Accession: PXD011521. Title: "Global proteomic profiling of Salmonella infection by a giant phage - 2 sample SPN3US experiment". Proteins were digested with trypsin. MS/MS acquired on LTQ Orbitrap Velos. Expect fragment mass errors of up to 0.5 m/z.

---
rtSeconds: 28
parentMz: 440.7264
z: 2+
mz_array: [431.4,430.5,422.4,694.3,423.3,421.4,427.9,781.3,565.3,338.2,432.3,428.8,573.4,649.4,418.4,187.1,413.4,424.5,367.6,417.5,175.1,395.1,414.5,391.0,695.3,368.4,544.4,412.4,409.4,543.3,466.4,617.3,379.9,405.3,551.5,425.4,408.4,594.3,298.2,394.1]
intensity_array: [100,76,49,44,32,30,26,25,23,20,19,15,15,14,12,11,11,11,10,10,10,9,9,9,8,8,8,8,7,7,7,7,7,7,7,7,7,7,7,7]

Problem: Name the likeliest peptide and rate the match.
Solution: VSENLYR
Est. probability: 99%

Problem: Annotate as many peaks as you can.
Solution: {"y1": 175.1, "b2": 187.1, "b3-H2O": 298.2, "y2": 338.2, "p-H2O²⁺": 431.4, "b5": 543.3, "y4": 565.3, "y5": 694.3, "y5 M+1": 695.3, "y6": 781.3}